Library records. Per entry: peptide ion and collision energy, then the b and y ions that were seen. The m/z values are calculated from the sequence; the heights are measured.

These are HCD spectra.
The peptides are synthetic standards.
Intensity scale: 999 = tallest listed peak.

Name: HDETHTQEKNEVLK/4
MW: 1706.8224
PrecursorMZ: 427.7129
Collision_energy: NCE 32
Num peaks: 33
147.11 999 y1
253.09 568 b2
260.20 699 y2
301.68 15 y5++
310.62 368 b5++
359.27 320 y3
361.15 246 b6++
369.50 38 b9+++
382.14 311 b3
407.51 108 b10+++
409.22 52 y10+++
425.18 358 b7++
442.91 85 y11+++
450.53 193 b11+++
483.18 368 b4
483.55 104 b12+++
488.31 317 y4
489.70 570 b8++
521.25 59 b13+++
524.26 40 y13+++
553.75 240 b9++
602.35 289 y5
610.77 153 b10++
613.33 66 y10++
620.24 153 b5
663.85 34 y11++
675.29 191 b11++
721.29 62 b6
724.82 43 b12++
730.45 50 y6
849.35 60 b7
859.49 64 y7
978.39 79 b8

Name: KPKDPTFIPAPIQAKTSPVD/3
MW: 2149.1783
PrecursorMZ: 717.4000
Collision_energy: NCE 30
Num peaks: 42
134.04 65 y1
226.15 66 b2
233.11 24 y2
330.17 206 y3
334.19 14 b6++
354.25 30 b3
407.73 220 b7++
417.20 50 y4
423.22 12 y8++
464.27 324 b8++
469.28 84 b4
479.76 16 y9++
512.79 241 b9++
518.25 13 y5
528.29 999 y10++
548.31 254 b10++
563.81 62 y11++
566.33 20 b5
596.84 71 b11++
612.34 424 y12++
646.34 123 y6
653.38 31 b12++
667.38 49 b6
668.88 45 y13++
717.38 271 y7
752.93 11 b14++
814.45 343 b7
841.46 10 y16++
845.44 270 y8
867.50 12 b16++
911.02 42 b17++
927.53 723 b8
958.52 96 y9
959.54 39 b18++
1009.08 11 b19++
1011.55 7 y19++
1024.58 12 b9
1055.57 406 y10
1095.62 300 b10
1126.61 60 y11
1223.66 274 y12
1305.76 11 b12

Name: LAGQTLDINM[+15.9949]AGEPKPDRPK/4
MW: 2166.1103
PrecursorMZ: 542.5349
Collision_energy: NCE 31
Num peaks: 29
147.11 45 y1
185.13 340 b2
242.15 46 b3
244.17 86 y2
306.68 54 y5++
370.21 157 b4
400.27 105 y3
414.55 51 y11+++
419.25 389 y7++
452.56 125 y12+++
471.26 370 b5
490.26 76 y13+++
512.28 491 y9++
528.60 14 y14+++
547.80 806 y10++
584.34 80 b6
612.35 475 y5
621.32 546 y11++
678.34 999 y12++
699.37 505 b7
734.88 253 y13++
792.40 566 y14++
812.45 54 b8
837.49 244 y7
848.94 64 y15++
899.46 112 y16++
926.49 46 b9
1023.56 30 y9
1094.60 22 y10

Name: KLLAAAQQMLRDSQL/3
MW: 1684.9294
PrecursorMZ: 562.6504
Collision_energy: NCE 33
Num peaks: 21
132.10 999 y1
242.19 95 b2
260.16 35 y2
284.69 110 b6++
348.72 127 b7++
355.27 167 b3
412.75 58 b8++
426.31 196 b4
497.34 639 b5
568.38 505 b6
612.87 48 b11++
618.32 166 y5
670.38 97 b12++
696.44 196 b7
713.90 214 b13++
731.40 327 y6
777.92 135 b14++
779.42 26 y14++
824.50 175 b8
862.45 264 y7
990.50 127 y8

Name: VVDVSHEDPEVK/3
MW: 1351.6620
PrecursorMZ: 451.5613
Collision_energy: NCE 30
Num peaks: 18
147.11 387 y1
199.14 227 b2
246.18 627 y2
314.17 56 b3
375.22 22 y3
427.21 239 y7++
441.20 19 b8++
470.72 392 y8++
472.28 999 y4
520.26 176 y9++
577.77 712 y10++
587.30 75 y5
627.30 411 y11++
716.35 144 y6
853.41 112 y7
940.44 156 y8
1039.51 14 y9
1107.50 31 b10

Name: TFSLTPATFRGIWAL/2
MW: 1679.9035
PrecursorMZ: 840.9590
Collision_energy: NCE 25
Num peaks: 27
132.10 4 y1
203.14 19 y2
249.12 133 b2
336.16 101 b3
389.22 55 y3
449.24 45 b4
550.29 167 b5
566.32 86 y10++
616.84 40 y11++
646.85 4 b12++
647.34 4 b6
715.42 23 y6
716.90 19 y13++
718.38 17 b7
739.89 32 b13++
775.41 69 b14++
819.42 6 b8
862.49 34 y7
963.54 45 y8
1034.58 25 y9
1122.59 15 b10
1131.63 999 y10
1232.68 207 y11
1292.70 67 b12
1345.76 36 y12
1432.79 72 y13
1478.78 5 b13

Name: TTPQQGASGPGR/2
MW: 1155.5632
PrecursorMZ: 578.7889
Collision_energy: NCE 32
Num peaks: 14
203.10 79 b2
329.19 21 y3
365.19 6 y8++
386.21 56 y4
428.21 6 b4
429.21 36 y9++
473.25 89 y5
477.74 999 y10++
528.27 39 y11++
544.28 40 y6
601.31 276 y7
729.36 369 y8
857.42 95 y9
954.48 323 y10

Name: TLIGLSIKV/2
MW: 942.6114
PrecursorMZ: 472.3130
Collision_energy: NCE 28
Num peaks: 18
118.09 15 y1
215.14 673 b2
246.18 180 y2
280.19 4 y5++
328.22 37 b3
359.27 44 y3
365.25 65 y7++
385.24 27 b4
413.77 3 b8++
421.79 9 y8++
446.30 96 y4
498.33 9 b5
559.38 64 y5
585.36 10 b6
616.40 584 y6
698.44 3 b7
729.49 999 y7
842.57 36 y8

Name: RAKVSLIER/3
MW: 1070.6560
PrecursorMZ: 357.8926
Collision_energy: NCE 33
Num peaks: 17
175.12 634 y1
209.13 19 y3++
228.15 129 b2
228.16 77 b4++
265.67 14 y4++
271.67 32 b5++
304.16 390 y2
356.24 713 b3
417.25 999 y3
455.31 92 b4
530.33 417 y4
542.34 85 b5
617.36 718 y5
655.42 39 b6
716.43 54 y6
844.53 10 y7
915.56 8 y8

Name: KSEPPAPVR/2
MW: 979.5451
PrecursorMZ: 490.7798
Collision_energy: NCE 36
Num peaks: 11
175.12 221 y1
216.13 48 b2
270.17 72 y5++
318.70 218 y6++
345.18 65 b3
371.24 47 y3
442.28 54 y4
539.33 356 y5
636.38 999 y6
765.43 108 y7
852.46 299 y8

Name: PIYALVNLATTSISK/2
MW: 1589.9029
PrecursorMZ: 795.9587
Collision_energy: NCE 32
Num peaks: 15
147.11 328 y1
211.14 999 b2
234.14 295 y2
374.21 439 b3
434.26 131 y4
445.24 556 b4
535.31 97 y5
558.33 284 b5
636.36 138 y6
707.39 255 y7
934.52 372 y9
1033.59 458 y10
1146.67 140 y11
1217.71 137 y12
1380.77 305 y13

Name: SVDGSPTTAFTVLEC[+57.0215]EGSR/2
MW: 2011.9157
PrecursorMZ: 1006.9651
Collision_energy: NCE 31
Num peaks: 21
175.12 74 y1
187.11 141 b2
262.15 20 y2
302.13 95 b3
319.17 167 y3
359.16 60 b4
446.19 70 b5
448.22 66 y4
608.25 292 y5
737.29 392 y6
784.37 340 y14++
816.37 17 b9
850.37 717 y7
949.44 414 y8
1050.49 834 y9
1197.56 999 y10
1268.59 652 y11
1369.64 405 y12
1470.69 156 y13
1567.74 971 y14
1654.77 30 y15

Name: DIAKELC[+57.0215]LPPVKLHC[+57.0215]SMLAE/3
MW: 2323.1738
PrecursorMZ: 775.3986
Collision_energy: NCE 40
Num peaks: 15
148.06 999 y1
219.10 548 y2
229.12 781 b2
300.16 165 b3
415.71 83 b7++
428.25 99 b4
557.29 392 b5
670.38 413 b6
830.41 507 b7
847.34 35 y7
943.49 290 b8
1137.60 43 b10
1236.67 36 b11
1284.64 37 y11
1381.70 37 y12

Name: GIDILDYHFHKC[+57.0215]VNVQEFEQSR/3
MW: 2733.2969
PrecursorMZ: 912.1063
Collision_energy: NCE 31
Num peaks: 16
171.11 257 b2
175.12 201 y1
286.14 898 b3
399.22 141 b4
666.32 193 y5
762.37 271 y12++
795.36 272 y6
923.42 664 y7
972.96 556 y15++
1022.49 476 y8
1054.49 673 y16++
1112.01 778 y17++
1136.53 482 y9
1168.55 999 y18++
1282.60 559 y20++
1395.63 258 y11